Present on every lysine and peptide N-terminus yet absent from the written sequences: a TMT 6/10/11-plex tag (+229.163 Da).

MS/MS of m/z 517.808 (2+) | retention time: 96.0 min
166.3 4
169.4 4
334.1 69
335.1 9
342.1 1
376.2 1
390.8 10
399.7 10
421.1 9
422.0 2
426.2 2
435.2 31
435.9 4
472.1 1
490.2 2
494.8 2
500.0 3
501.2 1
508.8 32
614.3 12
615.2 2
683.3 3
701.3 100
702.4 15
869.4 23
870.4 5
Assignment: LGTLSPAF
Match probability: 98%
Formula: C46[13C]4H80N9[15N]O13
Monoisotopic mass: 1033.6011 Da
Bond coverage: 3 of 7
Source protein: Staphylococcal nuclease domain-containing protein 1 (SND1, Q7KZF4)
Protein positions: 777-784
Taxon: Homo sapiens
Cleavage: one end was not made by the enzyme
Residues whose order the peaks leave open: L1-L4, P6-A7
Fragment annotation:
m/z 334.1: y3
m/z 421.1: y4
m/z 422.0: y4 isotope
m/z 508.8: p-H2O²⁺
m/z 614.3: b4
m/z 615.2: b4 isotope
m/z 683.3: b5-H2O
m/z 701.3: b5
m/z 702.4: b5 isotope
m/z 869.4: b7
m/z 870.4: b7 isotope

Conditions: The sample was obtained from Homo sapiens. Sample conditions: strain: WM3918; material: melanoma cells; genotype: CRKL overexpression; extract: anti-V5 immunoprecipitation; multiplexed groups: V5-tagged CRKL bait (6 replicates) and untagged CRKL control (5 replicates). For digestion, trypsin was used. Note that the data were acquired on Orbitrap Fusion Lumos with CID fragmentation. The fragment scans are low resolution (about ±0.5 m/z).